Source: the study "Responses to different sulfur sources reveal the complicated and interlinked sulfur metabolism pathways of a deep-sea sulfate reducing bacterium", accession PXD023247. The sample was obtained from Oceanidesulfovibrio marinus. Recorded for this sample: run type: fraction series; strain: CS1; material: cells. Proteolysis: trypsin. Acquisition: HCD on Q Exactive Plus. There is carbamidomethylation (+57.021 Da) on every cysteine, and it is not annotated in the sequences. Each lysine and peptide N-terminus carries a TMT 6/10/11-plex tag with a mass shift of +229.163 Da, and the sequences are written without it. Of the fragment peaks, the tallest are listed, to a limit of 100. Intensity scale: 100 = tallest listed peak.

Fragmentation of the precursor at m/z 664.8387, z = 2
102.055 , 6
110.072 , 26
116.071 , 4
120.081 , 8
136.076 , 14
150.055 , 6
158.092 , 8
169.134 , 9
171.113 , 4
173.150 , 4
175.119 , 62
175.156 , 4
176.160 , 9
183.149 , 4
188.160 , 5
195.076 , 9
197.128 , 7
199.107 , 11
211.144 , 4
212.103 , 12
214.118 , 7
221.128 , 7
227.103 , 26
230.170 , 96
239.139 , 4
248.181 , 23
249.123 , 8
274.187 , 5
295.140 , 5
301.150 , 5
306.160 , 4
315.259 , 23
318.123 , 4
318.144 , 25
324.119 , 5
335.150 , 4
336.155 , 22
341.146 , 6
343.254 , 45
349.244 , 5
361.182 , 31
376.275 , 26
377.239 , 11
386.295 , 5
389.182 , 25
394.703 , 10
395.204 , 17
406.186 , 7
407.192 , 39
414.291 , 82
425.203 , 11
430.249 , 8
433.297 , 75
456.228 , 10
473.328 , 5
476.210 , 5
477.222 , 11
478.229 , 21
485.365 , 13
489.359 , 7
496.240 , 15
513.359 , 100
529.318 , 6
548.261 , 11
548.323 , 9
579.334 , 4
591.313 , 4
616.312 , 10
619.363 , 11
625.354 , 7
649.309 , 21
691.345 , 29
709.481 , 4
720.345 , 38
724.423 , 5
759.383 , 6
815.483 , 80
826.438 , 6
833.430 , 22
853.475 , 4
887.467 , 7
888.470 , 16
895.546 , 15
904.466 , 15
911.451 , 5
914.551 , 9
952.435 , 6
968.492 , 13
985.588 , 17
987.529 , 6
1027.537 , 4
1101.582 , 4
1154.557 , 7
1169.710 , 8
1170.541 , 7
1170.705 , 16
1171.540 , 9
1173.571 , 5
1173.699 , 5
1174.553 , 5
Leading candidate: FFTVEDADR (fairly high, 90%)
Formula: C57[13C]4H90N13[15N]O19 | Calculated monoisotopic mass: 1327.6611 Da | Precursor error: +1.3 ppm | Explained intensity: 18% | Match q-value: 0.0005
Assignments: {"y1": 175.119, "y3": 361.182, "y4": 476.210, "y8": 952.435, "b1": 377.239, "b3": 625.354, "b4": 724.423, "b6": 968.492, "b8": 1154.557, "y1-NH3": 158.092, "a1": 349.244, "Imm-E": 102.055, "Imm-F": 120.081, "tag ion": 230.170}
Likely also present: IAVPVADGK (2+), giving y1 376.275, b2 414.291, y2 433.297, b3 513.359, y3 548.323, y4 619.363, b5 709.481, y6 815.483, b7 895.546, y7 914.551, y8 985.588